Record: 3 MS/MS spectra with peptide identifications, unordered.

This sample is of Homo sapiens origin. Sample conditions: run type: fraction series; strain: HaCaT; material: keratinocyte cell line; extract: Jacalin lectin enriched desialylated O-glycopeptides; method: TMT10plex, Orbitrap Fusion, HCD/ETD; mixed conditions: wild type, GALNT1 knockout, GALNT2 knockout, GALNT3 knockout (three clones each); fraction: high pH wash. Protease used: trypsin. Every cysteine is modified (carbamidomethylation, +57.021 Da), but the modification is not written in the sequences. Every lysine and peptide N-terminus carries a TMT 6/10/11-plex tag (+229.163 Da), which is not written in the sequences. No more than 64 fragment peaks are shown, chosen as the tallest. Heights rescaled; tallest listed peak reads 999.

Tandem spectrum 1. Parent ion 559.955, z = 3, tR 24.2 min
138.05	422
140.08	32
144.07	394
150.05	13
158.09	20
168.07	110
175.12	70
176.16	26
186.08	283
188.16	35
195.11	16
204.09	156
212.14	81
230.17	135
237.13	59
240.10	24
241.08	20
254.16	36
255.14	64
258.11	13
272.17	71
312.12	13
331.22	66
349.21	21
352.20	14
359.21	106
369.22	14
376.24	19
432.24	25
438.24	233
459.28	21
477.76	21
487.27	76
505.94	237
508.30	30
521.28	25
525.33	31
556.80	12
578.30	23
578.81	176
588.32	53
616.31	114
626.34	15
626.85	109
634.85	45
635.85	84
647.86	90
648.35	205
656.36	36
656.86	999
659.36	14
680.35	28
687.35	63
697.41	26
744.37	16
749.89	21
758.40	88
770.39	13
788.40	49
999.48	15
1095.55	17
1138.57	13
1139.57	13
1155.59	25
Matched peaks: 175.12 is y1; 272.17 is y2; 525.33 is y4; 697.41 is y6; 349.21 is y6^2; 477.76 is y8^2; 359.21 is b1; 487.27 is b2; 616.31 is b3; 687.35 is b4; 788.40 is b5; 521.28 is b7^2; 158.09 is y1-NH3; 254.16 is y2-H2O; 255.14 is y2-NH3; 508.30 is y4-NH3; 770.39 is b5-H2O; 331.22 is a1; 459.28 is a2; 588.32 is a3; 659.36 is a4; 138.05 is ox HexNAc fragment; 144.07 is ox HexNAc fragment; 168.07 is ox HexNAc-2H2O; 186.08 is ox HexNAc-H2O; 204.09 is ox HexNAc; 438.24 is Y0^3; 505.94 is Y1^3; 656.86 is Y0^2; 758.40 is Y1^2; 240.10 is int(QE-H2O); 258.11 is int(QE); 230.17 is intact tag
Proposed sequence: EQEAT(+365.13)PRPR
Confidence: 90%
Lower-ranked matches: none

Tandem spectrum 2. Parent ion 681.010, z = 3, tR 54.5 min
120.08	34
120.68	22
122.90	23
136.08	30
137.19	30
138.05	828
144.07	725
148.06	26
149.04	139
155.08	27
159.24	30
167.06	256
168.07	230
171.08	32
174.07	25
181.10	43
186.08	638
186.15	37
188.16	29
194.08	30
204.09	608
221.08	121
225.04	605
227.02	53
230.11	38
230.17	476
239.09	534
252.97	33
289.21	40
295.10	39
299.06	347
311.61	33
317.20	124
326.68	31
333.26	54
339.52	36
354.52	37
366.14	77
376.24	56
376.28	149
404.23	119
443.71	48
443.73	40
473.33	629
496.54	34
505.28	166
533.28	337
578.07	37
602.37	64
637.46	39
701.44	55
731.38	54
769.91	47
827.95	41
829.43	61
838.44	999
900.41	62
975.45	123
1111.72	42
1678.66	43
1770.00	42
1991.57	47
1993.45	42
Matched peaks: 376.28 is y1; 473.33 is y2; 602.37 is y3; 701.44 is y4; 317.20 is b1; 404.23 is b2; 533.28 is b3; 731.38 is b5; 975.45 is b7; 289.21 is a1; 376.24 is a2; 505.28 is a3; 138.05 is ox HexNAc fragment; 144.07 is ox HexNAc fragment; 168.07 is ox HexNAc-2H2O; 186.08 is ox HexNAc-H2O; 204.09 is ox HexNAc; 366.14 is ox HexHexNAc; 838.44 is Y0^2; 230.17 is intact tag
Proposed sequence: SSEPTEDVEPK and O-linked sugar of composition HexNAc1Hex1 (+365.132 Da), position not fixed by the fragments
Confidence: 90%
Lower-ranked matches: none

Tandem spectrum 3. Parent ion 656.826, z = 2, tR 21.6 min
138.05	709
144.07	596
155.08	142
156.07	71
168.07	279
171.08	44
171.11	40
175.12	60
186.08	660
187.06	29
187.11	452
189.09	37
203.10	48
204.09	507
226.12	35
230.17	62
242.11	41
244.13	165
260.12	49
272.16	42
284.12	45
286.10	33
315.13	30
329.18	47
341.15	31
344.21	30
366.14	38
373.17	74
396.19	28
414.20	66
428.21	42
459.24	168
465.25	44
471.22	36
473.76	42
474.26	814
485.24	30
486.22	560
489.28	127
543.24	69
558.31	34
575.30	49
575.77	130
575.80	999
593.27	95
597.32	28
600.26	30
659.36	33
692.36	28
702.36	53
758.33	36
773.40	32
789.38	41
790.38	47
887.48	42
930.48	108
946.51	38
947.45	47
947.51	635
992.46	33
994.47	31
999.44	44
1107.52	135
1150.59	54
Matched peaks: 175.12 is y1; 489.28 is y5; 344.21 is b1; 459.24 is b2; 558.31 is b3; 659.36 is b4; 773.40 is b6; 138.05 is ox HexNAc fragment; 144.07 is ox HexNAc fragment; 168.07 is ox HexNAc-2H2O; 186.08 is ox HexNAc-H2O; 204.09 is ox HexNAc; 366.14 is ox HexHexNAc; 474.26 is Y0^2; 575.80 is Y1^2; 947.51 is Y0; 1150.59 is Y1; 373.17 is int(DVTG); 230.17 is intact tag
Proposed sequence: NDVT(+365.13)GGR
Confidence: 90%
Lower-ranked matches: none